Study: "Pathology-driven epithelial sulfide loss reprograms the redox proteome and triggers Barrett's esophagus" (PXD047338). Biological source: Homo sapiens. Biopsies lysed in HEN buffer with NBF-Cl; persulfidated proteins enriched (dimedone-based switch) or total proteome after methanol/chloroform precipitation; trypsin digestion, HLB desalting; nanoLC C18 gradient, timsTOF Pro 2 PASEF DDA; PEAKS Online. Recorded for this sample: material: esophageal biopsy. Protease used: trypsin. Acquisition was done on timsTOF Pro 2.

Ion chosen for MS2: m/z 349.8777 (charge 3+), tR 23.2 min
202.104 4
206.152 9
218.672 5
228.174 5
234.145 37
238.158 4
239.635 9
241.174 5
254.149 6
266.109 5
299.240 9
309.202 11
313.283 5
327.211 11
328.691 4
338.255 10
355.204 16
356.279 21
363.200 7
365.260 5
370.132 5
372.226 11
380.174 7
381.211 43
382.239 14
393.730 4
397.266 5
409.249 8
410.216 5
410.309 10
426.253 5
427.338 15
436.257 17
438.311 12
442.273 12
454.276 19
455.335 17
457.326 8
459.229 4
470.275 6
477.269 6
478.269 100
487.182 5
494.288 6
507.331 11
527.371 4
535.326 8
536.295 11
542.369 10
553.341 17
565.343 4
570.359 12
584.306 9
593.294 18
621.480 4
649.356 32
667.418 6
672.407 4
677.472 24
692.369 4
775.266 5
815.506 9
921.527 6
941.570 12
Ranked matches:
1. KKVVDPFSK: near certain, 99%
Mods: none | Precursor error: -1.1 ppm | Intensity explained: 43% | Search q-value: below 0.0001 | Observed mass: 1046.611 Da | Order not shown by the fragments: K1-V3, S8-K9
Annotation:
y2 +SK	234.145
y3 +F	381.211
y4 +P	478.269
y4²⁺	239.635
y5 +D	593.294
y6 +V	692.369
b4	455.335
b4²⁺	228.174
b5 +D	570.359
b6 +P	667.418
y3-H2O	363.200
b3-H2O	338.255
b4-NH3	438.311
b5-NH3	553.341
a4	427.338
a5	542.369